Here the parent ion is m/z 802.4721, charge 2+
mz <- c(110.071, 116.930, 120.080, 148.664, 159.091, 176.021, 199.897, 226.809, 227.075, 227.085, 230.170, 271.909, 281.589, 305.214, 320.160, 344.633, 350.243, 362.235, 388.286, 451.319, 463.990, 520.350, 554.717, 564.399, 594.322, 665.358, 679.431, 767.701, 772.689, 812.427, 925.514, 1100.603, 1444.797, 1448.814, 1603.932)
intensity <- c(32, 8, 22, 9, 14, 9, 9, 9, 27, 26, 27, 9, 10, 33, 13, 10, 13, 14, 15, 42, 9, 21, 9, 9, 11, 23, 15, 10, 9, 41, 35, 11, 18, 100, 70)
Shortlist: {"[TMTpro]-GMTAFIVEK[TMTpro]": 0.99}
Chemical formula: C61[13C]14H124N12[15N]4O19S
Calculated mass: 1602.9300 Da
Error: -0.2 ppm
Share of listed intensity explained: 43%
Bonds covered: 6 of 8
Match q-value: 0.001
Neutral mass: 1602.930 Da
Residues whose order the peaks leave open: M2-T3, V7-E8
Ion assignments: 451.32 y1, 679.43 y3, 362.24 b1, 594.32 b3, 665.36 b4, 812.43 b5, 925.51 b6, 1603.93 prec, 320.16 TAF internal, 120.08 F immonium, 305.21 tag ion

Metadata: Enzyme used for proteolysis: trypsin. Mass spectrometer: Orbitrap Exploris 480. Peaks come from MaxQuant's processed lists, in which most multiply charged fragments are given as 1+.